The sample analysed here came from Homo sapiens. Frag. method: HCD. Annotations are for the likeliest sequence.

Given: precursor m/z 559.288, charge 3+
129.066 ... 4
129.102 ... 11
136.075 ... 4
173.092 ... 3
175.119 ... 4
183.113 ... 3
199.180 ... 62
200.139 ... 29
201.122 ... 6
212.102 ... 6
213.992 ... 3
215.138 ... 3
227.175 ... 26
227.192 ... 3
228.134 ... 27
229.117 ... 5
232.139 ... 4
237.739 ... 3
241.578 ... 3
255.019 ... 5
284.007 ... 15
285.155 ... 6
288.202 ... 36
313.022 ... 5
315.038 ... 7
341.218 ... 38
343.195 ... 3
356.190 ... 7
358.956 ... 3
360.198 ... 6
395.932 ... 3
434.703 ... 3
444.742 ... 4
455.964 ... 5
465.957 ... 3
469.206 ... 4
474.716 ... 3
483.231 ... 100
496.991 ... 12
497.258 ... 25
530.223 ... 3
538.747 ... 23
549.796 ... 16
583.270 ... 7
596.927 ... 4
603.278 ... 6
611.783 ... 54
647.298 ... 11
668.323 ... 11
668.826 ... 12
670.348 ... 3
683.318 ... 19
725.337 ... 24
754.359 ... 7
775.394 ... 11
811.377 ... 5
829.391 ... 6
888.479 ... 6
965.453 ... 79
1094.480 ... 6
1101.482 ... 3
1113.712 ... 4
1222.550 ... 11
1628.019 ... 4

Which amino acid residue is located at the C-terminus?
R, arginine.

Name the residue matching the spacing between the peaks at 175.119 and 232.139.
The residue matching the gap of 57.020 is glycine (G), residue mass 57.021.

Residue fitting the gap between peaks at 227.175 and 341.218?
For a gap of 114.043, the match is asparagine (N), with residue mass 114.043.

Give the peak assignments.
GA internal (129.066), y1 (175.119), a2 (199.180), LN-CO internal (200.139), PN internal (212.102), b2 (227.175), LN internal (228.134), y2 (232.139), NLG internal (285.155), b3 (341.218), NLGA internal (356.190), y3 (360.198), y8++ (434.703), PNAAD internal (469.206), y9-NH3++ (474.716), y9++ (483.231), y4 (497.258), y10-H2O++ (538.747), y11++ (583.270), y12++ (611.783), y13++ (668.323), y13++ isotope (668.826), y6 (683.318), y14++ (725.337), y7 (754.359), y9 (965.453), y12 (1222.550)

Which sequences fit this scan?
LLNLGAEPNAADHQGR
Probability: 99%

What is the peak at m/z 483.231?
m/z 483.231 is labelled y9++, which refers to the last 9 residues (PNAADHQGR), charge 2+.

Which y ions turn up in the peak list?
y1, y2, y3, y4, y6, y7, y8, y9, y11, y12, y13 and y14.

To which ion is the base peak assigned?
What appears at m/z 483.231 is y9++, namely the last 9 residues (PNAADHQGR), charge 2+.

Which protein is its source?
NF-kappa-B inhibitor delta (NFKBID, Q8NI38), residues 104 to 119.